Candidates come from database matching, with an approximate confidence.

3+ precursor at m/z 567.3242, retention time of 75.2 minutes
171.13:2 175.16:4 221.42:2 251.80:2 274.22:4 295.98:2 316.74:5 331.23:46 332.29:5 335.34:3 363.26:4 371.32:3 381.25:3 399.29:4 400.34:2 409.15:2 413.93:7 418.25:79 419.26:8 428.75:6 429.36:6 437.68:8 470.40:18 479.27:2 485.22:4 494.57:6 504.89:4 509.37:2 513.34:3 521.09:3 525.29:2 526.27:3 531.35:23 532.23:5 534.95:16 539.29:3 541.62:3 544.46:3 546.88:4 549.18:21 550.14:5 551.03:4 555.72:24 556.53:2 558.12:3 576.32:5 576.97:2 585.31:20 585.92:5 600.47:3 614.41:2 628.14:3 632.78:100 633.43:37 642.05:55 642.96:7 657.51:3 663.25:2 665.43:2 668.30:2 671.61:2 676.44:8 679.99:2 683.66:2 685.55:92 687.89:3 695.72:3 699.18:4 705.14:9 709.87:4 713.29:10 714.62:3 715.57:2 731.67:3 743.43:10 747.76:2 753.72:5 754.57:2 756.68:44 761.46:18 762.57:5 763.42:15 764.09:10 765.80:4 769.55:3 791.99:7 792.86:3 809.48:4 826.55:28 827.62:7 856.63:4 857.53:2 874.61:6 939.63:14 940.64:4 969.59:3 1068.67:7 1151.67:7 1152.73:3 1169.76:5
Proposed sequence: VADINSLLIETISGVR - high
Modified residues: none; Theoretical neutral mass: 1698.9516 Da; Error: -0.5 ppm; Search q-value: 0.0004; Order taken from the database: V1-A2, D3-I4, N5-S6
Ions assigned: {"b_2": 171.13, "y_1": 175.16, "y_2": 274.22, "y_3": 331.23, "b_4": 399.29, "y_4": 418.25, "y_4+i": 419.26, "b_9²⁺": 470.40, "y_5": 531.35, "y_5+i": 532.23, "b_10²⁺": 534.95, "b_11²⁺": 585.31, "b_6": 600.47, "y_6-H2O": 614.41, "b_12-H2O²⁺": 632.78, "b_12²⁺": 642.05, "b_13-H2O²⁺": 676.44, "b_13²⁺": 685.55, "b_14-H2O²⁺": 705.14, "b_7": 713.29, "y_7-H2O": 743.43, "y_14-H2O²⁺": 756.68, "y_7": 761.46, "y_7+i": 762.57, "b_15²⁺": 763.42, "b_8": 826.55, "b_8+i": 827.62, "y_8": 874.61, "b_9": 939.63, "b_9+i": 940.64, "b_10": 1068.67, "b_11-H2O": 1151.67, "b_11-H2O+i": 1152.73}

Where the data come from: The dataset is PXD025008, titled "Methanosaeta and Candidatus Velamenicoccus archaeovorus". Sample conditions: run type: fraction series; organism: Methanosaeta and Candidatus Velamenicoccus archaeovorus (enrichment culture); material: cells; medium: methanogenic medium with limonene as carbon source; fraction: gel slice 01. Proteins were subjected to digestion with trypsin. Run on LTQ Orbitrap Velos, fragmented with CID. Fragment masses are of low resolution, good to about 0.5 m/z.